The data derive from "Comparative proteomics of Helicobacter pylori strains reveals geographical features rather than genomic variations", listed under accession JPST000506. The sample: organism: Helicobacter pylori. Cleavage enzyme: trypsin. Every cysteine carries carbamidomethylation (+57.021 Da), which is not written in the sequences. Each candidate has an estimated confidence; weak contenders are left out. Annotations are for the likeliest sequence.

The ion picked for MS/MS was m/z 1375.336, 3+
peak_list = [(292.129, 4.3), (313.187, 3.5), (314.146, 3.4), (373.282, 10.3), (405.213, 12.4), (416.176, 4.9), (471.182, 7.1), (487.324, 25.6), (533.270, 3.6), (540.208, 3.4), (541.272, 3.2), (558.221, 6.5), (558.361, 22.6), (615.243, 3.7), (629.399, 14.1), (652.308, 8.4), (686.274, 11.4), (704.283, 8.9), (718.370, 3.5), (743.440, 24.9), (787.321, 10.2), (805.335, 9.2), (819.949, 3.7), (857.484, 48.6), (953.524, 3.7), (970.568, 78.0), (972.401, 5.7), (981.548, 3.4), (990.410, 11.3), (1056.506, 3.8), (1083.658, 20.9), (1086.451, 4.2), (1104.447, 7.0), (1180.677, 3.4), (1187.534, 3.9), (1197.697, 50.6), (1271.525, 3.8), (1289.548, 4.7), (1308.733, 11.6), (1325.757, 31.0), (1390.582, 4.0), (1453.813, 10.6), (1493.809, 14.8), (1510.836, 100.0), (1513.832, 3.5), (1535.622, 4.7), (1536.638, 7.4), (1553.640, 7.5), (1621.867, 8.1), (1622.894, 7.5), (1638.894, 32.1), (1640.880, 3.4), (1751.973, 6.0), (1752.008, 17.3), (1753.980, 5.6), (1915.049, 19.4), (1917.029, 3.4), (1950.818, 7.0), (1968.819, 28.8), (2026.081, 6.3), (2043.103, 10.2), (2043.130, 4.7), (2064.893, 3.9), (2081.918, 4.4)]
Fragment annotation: [(292.129, "int QY"), (313.187, "int QAI"), (314.146, "int QGQ"), (373.282, "y3"), (405.213, "int IQY"), (416.176, "int SEQA"), (471.182, "b6-H2O"), (487.324, "y4"), (533.270, "int QYLQ"), (558.221, "b7-H2O"), (558.361, "y5"), (615.243, "b8-H2O"), (629.399, "y6"), (686.274, "b9-H2O"), (704.283, "b9"), (743.440, "y7"), (787.321, "b10-H2O"), (805.335, "b10"), (819.949, "y15++"), (857.484, "y8"), (970.568, "y9"), (972.401, "b12-H2O"), (990.410, "b12"), (1083.658, "y10"), (1086.451, "b13-H2O"), (1104.447, "b13"), (1180.677, "y11-NH3"), (1197.697, "y11"), (1271.525, "b15-H2O"), (1289.548, "b15"), (1308.733, "y12-NH3"), (1325.757, "y12"), (1390.582, "b16"), (1453.813, "y13"), (1493.809, "y14-NH3"), (1510.836, "y14"), (1535.622, "b17-H2O"), (1553.640, "b17"), (1621.867, "y15-NH3"), (1638.894, "y15"), (1751.973, "y16"), (1915.049, "y17"), (1950.818, "b21-H2O"), (1968.819, "b21"), (2026.081, "y18-NH3"), (2043.103, "y18"), (2064.893, "b22-NH3"), (2081.918, "b22")]
Rank 1: N[Deamidated]GTSGASGATGQNGQTYSEQAIQYLQGQQNILNNAANLLK, confident
Modifications: deamidation on N1; Chemical formula: C172H275N53O65; Explained intensity: 90%; Cleavages seen: 24 of 39; Observed mass: 4122.986 Da